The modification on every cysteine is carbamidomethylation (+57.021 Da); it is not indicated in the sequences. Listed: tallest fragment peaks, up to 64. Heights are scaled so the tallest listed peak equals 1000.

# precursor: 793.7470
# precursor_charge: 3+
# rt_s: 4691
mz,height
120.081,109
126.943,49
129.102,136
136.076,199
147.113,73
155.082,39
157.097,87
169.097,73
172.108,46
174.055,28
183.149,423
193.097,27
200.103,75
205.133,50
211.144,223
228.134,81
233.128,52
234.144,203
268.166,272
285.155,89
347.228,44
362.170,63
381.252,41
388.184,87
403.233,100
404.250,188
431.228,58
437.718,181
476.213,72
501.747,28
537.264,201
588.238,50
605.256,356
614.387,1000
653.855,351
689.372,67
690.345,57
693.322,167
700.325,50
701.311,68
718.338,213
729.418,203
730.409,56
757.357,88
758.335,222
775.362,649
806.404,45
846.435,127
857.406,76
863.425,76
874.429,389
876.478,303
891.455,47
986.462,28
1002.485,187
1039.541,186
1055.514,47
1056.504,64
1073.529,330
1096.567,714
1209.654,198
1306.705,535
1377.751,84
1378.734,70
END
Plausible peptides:
1. AFE[+14.0157]NELGVQAPLGYFDPLGLSK [low]
Precursor neutral mass: 2378.219 Da
Assigned peaks: 120.08 immonium F, 129.10 y1-H2O, 136.08 immonium Y, 147.11 y1, 157.10 internal GV, 169.10 internal AP, 172.11 internal QA-CO, 183.15 internal PL-CO, 200.10 internal QA, 211.14 internal PL, 228.13 internal VQ, 234.14 y2, 268.17 internal PLG, 285.16 internal GVQ, 347.23 y3, 362.17 b3, 381.25 internal PLGL, 404.25 y4, 431.23 internal PLGY, 476.21 b4, 605.26 b5, 614.39 y6, 653.86 y12++, 689.37 y13++, 690.35 a6, 693.32 internal PLGYFD, 700.33 b6-H2O, 701.31 b6-NH3, 718.34 b6, 729.42 y7, 757.36 b7-H2O, 758.34 b7-NH3, 775.36 b7, 846.44 a8, 857.41 b8-NH3, 874.43 b8, 876.48 y8, 1002.49 b9, 1039.54 y9, 1055.51 b10-H2O, 1056.50 b10-NH3, 1073.53 b10, 1096.57 y10, 1209.65 y11, 1306.71 y12, 1377.75 y13

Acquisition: Digestion protease: trypsin. Acquired with HCD fragmentation.